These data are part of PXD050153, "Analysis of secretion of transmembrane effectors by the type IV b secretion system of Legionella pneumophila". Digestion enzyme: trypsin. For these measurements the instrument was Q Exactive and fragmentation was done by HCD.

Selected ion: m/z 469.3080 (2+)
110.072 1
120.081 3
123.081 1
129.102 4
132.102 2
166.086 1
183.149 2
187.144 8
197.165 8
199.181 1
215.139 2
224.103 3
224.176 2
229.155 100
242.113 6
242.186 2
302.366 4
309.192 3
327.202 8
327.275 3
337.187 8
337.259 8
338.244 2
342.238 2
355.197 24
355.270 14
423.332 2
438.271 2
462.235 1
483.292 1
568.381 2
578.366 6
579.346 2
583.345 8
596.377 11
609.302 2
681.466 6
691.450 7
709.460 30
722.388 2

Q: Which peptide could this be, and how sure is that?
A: KLIPGSLPL (0.99)

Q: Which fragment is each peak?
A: y1 132.102; y2 229.155; y3 342.238; y6 583.345; b2 242.186; b3 355.270; b6 596.377; b7 709.460; b2-H2O 224.176; b3-H2O 337.259; b3-NH3 338.244; b6-H2O 578.366; b6-NH3 579.346; b7-H2O 691.450; a3 327.275; a6 568.381; a7 681.466; PGS-H2O internal 224.103; PGS internal 242.113; IPGS internal 355.197